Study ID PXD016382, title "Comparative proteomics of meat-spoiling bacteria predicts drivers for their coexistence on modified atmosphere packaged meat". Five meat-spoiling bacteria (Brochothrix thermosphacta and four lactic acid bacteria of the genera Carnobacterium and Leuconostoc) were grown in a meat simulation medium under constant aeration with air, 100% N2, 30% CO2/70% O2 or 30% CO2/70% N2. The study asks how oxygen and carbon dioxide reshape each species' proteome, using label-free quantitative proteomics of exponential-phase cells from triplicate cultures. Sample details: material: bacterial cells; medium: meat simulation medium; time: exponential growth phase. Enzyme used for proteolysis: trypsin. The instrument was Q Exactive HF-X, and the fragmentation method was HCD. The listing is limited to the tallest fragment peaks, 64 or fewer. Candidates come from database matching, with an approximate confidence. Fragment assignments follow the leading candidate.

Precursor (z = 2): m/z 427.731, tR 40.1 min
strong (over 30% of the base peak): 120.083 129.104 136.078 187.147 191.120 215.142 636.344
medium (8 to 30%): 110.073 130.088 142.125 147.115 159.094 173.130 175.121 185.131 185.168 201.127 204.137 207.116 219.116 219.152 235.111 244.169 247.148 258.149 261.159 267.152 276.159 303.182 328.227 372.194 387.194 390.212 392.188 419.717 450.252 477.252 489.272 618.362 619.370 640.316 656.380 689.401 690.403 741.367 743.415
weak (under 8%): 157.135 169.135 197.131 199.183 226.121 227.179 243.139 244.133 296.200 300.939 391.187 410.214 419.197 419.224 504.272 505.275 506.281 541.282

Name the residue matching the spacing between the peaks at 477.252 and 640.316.
gap=163.064; residue=tyrosine (Y); residue mass=163.063

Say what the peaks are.
129.104 = y1-H2O | 130.088 = y1-NH3 | 136.078 = imm(Y) | 147.115 = y1 | 159.094 = imm(W) | 187.147 = a2 | 197.131 = b2-H2O | 204.137 = y2 | 215.142 = b2 | 477.252 = y4 | 640.316 = y5 | 741.367 = y6

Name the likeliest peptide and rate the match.
LTYSWGK
ID confidence: secure
Could also be: none in contention

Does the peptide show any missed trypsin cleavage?
None present.